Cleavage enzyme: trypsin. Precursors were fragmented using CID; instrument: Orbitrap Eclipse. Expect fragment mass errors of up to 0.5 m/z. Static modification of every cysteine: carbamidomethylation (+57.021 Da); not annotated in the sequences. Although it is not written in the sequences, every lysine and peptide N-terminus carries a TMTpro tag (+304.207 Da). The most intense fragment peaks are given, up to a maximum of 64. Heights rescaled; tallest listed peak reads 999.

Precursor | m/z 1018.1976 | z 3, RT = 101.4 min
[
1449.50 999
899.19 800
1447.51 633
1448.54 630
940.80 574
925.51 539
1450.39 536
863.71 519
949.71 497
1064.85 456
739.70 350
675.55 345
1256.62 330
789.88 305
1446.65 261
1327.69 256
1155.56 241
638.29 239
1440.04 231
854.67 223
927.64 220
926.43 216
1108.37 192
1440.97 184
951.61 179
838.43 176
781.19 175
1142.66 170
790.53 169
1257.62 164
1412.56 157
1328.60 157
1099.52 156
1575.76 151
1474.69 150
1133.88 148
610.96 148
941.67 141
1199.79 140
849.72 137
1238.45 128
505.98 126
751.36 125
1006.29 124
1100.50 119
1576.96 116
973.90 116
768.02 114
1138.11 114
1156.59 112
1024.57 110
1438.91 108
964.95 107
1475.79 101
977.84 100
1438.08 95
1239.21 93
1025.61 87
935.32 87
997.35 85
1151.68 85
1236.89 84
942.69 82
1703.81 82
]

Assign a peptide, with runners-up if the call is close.
GSEKPLEQTFATMVSSLGSGMMR (almost certain, 99%)

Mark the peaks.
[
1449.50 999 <n/a>
899.19 800 <b11 2+>
1447.51 633 <n/a>
1448.54 630 <n/a>
940.80 574 <b12-H2O 2+>
925.51 539 <y9>
1450.39 536 <n/a>
863.71 519 <b10 2+>
949.71 497 <b12 2+>
1064.85 456 <b14 2+>
739.70 350 <b8 2+>
675.55 345 <b7 2+>
1256.62 330 <y12>
789.88 305 <b9 2+>
1446.65 261 <n/a>
1327.69 256 <y13>
1155.56 241 <y11>
638.29 239 <y6>
1440.04 231 <b22 2+>
854.67 223 <n/a>
927.64 220 <n/a>
926.43 216 <y9 isotope>
1108.37 192 <b15 2+>
1440.97 184 <n/a>
951.61 179 <n/a>
838.43 176 <y8>
781.19 175 <n/a>
1142.66 170 <b16-H2O 2+>
790.53 169 <n/a>
1257.62 164 <y12 isotope>
1412.56 157 <n/a>
1328.60 157 <y13 isotope>
1099.52 156 <n/a>
1575.76 151 <y15>
1474.69 150 <y14>
1133.88 148 <n/a>
610.96 148 <b6 2+>
941.67 141 <n/a>
1199.79 140 <n/a>
849.72 137 <n/a>
1238.45 128 <y20 2+>
505.98 126 <b4 2+>
751.36 125 <y7>
1006.29 124 <b13-H2O 2+>
1100.50 119 <n/a>
1576.96 116 <y15 isotope>
973.90 116 <y18 2+>
768.02 114 <n/a>
1138.11 114 <n/a>
1156.59 112 <y11 isotope>
1024.57 110 <y10>
1438.91 108 <n/a>
964.95 107 <n/a>
1475.79 101 <y14 isotope>
977.84 100 <n/a>
1438.08 95 <n/a>
1239.21 93 <n/a>
1025.61 87 <y10 isotope>
935.32 87 <n/a>
997.35 85 <n/a>
1151.68 85 <b16 2+>
1236.89 84 <b18 2+>
942.69 82 <n/a>
1703.81 82 <y16>
]